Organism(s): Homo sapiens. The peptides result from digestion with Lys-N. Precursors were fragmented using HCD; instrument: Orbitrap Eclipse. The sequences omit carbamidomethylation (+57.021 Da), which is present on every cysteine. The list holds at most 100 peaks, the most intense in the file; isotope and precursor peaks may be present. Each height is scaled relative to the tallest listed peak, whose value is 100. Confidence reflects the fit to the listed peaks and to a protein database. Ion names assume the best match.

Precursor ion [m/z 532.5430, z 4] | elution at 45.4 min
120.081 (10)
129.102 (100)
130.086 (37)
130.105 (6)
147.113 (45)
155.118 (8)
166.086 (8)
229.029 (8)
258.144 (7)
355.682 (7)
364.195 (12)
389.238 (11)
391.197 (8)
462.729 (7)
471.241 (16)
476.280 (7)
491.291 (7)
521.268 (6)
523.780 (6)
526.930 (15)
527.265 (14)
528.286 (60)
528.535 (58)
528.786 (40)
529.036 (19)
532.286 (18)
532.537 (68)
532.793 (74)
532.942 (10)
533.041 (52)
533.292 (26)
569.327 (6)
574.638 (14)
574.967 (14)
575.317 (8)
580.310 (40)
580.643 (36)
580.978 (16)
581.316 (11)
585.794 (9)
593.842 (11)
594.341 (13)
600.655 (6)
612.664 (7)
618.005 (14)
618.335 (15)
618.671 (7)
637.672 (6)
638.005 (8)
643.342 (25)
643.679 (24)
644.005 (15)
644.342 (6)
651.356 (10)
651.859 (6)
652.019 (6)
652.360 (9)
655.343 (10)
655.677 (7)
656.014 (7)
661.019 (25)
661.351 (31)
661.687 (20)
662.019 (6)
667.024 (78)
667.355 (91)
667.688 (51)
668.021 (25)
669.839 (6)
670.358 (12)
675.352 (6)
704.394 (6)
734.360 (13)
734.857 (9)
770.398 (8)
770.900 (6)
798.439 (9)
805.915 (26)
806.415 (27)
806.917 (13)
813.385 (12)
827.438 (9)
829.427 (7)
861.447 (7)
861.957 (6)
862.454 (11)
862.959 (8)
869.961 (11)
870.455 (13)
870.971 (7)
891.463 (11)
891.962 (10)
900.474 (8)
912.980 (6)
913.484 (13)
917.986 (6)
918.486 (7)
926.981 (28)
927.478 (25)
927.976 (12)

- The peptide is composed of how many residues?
  It contains 19 residues.

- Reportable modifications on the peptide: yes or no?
  Modifications to report: none.

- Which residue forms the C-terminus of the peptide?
  Lysine, written K.

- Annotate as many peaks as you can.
  y1 +K 147.11
y3 +LE 389.24
y11^2 593.84
y12^2 +D 651.36
y16^2 900.47
y16^3 600.66
y17^3 +Q 643.34
y18^3 +A 667.02
b6^2 364.20
b8^2 +VD 471.24
b11^2 +GAT 585.79
b16^2 869.96
b16^3 580.31
b17^3 +L 618.01
b18^3 +E 661.02
y1-18 129.10
y1-17 130.09
y2-18 258.14
b5-18 594.34
b6-17^2 355.68
b8-17^2 462.73
b16-17^2 861.45
b17-17^2 917.99
precursor-17^4 528.29
y1-18 M+1 130.11
precursor-17^4 M+1 528.54
precursor-17^4 M+2 528.79
precursor-17^4 M+3 529.04
b16^3 M+1 580.64
b16^3 M+2 580.98
b16^3 M+3 581.32
b17^3 M+1 618.34
b17^3 M+2 618.67
y17^3 M+1 643.68
y12^2 M+1 651.86
y12^2 M+2 652.36
b18^3 M+1 661.35
b18^3 M+2 661.69
b18^3 M+3 662.02
y18^3 M+1 667.36
y18^3 M+2 667.69
y18^3 M+3 668.02
b16^2 M+1 870.46
b17-17^2 M+1 918.49

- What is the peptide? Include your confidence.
  KAQQRDVDGATLARLDLEK
Confidence: firm, 99%
Also possible: none found

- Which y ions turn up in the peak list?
  y1, y3, y11, y12, y16, y17 and y18.

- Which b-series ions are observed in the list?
  b6, b8, b11, b16, b17 and b18.